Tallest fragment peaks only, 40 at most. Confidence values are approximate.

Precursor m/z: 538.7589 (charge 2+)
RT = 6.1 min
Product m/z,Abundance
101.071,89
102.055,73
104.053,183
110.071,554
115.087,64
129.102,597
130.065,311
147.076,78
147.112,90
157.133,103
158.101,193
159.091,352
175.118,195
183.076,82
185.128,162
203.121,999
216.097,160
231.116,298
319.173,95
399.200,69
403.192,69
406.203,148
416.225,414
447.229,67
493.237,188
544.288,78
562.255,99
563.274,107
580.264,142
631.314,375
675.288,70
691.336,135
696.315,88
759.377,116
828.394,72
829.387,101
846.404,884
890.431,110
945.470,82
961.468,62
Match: MVSQSQPGSR (confidence 99%)
Mods: none; Molecular formula: C42H73N15O16S; Share of listed intensity explained: 52%; Backbone bonds with an ion: 8 of 9; Source protein: CLIP-associating protein 2 (Clasp2, Q8BRT1); Location: 457-466
Fragment ions: 101.071 [immonium Q] | 104.053 [immonium M] | 175.118 [y1] | 203.121 [a2] | 216.097 [int(SQ)] | 231.116 [b2] | 319.173 [y3] | 399.200 [y4-NH3] | 416.225 [y4] | 544.288 [y5] | 631.314 [y6] | 759.377 [y7] | 828.394 [y8-H2O] | 829.387 [y8-NH3] | 846.404 [y8] | 945.470 [y9]

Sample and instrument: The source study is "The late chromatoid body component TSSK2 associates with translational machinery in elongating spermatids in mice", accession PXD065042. This one is from Mus musculus. The sample: strain: C57BL/6; material: testis lysate; treatment: anti-TSSK2 immunoprecipitation; extract: co-immunoprecipitation on Protein G beads. Protease used: trypsin. How were the spectra acquired? On Q Exactive HF, using HCD.